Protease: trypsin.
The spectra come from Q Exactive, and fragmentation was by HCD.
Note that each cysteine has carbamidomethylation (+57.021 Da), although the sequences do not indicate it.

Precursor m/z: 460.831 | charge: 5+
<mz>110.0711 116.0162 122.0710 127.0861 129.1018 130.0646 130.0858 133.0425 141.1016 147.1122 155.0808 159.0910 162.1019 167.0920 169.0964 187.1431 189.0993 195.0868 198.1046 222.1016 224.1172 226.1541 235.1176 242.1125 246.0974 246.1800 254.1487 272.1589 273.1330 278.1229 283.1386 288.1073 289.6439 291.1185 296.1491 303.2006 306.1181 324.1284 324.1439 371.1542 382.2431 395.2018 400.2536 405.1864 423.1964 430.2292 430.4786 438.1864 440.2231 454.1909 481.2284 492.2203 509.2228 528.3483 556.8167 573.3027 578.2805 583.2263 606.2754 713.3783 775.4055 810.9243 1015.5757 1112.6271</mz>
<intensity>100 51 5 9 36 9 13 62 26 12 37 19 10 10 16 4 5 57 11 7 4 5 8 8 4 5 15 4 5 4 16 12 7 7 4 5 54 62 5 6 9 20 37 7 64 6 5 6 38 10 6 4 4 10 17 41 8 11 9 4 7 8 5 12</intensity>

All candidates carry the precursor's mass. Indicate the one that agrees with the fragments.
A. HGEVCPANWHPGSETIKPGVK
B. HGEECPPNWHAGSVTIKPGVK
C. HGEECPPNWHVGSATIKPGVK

Candidate A: HGEVCPANWHPGSETIKPGVK. Compare the matched b and y ions: 15 for A, 7 for B and 7 for C.

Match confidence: high, 99%
Ion assignments:
* 110.0711 = H immonium
* 127.0861 = internal PG-CO
* 129.1018 = y1-H2O
* 130.0858 = y1-NH3
* 133.0425 = C(cam) immonium
* 141.1016 = internal PA-CO
* 147.1122 = y1
* 155.0808 = internal PG
* 159.0910 = W immonium
* 167.0920 = a2
* 169.0964 = internal PA
* 195.0868 = b2
* 226.1541 = internal KP
* 235.1176 = internal HP
* 242.1125 = internal PGS
* 246.1800 = y2
* 254.1487 = internal PGV
* 283.1386 = internal PAN
* 296.1491 = internal WH-CO
* 303.2006 = y3
* 306.1181 = b3-H2O
* 324.1284 = b3
* 324.1439 = internal WH
* 371.1542 = internal PGSE
* 382.2431 = y4-H2O
* 395.2018 = a4
* 400.2536 = y4
* 405.1864 = b4-H2O
* 423.1964 = b4
* 438.1864 = internal NWH
* 509.2228 = internal ANWH
* 528.3483 = y5
* 556.8167 = y11++
* 573.3027 = y16+++
* 583.2263 = b5
* 606.2754 = internal PANWH
* 775.4055 = y14++
* 810.9243 = y15++
* 1015.5757 = y10
* 1112.6271 = y11